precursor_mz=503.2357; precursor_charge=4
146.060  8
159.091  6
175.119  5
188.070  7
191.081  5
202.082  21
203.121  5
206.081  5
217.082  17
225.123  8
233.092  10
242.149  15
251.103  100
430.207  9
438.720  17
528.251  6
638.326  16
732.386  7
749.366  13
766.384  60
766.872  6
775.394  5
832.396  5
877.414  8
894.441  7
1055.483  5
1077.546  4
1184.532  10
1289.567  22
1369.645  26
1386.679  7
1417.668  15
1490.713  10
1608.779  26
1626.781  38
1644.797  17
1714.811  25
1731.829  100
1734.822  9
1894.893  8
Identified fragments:
251.103	a2
1731.829	y14
1626.781	y13-H2O
1714.811	y14-NH3
1289.567	y10
202.082	internal SN
217.082	y2-H2O
1644.797	y13
1417.668	y11
1894.893	y15
Proposed sequence: DYSNLKHERPDYEKES 0.90
Mods: none; Molecular formula: C86H128N24O32; Theoretical neutral mass: 2008.9126 Da; Error: +0.5 ppm; Bonds covered: 5 of 15; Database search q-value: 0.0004; Protein: NADH dehydrogenase [ubiquinone] 1 alpha subcomplex subunit 4 (NEMVEDRAFT_v1g197216, A7RHJ0); Residues: 67-82; Taxon: Nematostella vectensis; Precursor neutral mass: 2008.914 Da

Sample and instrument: The sample material stems from Nematostella vectensis. Proteins were proteolysed with trypsin. The data come from Q Exactive. The software merged each recognised isotope cluster into one peak at charge 1.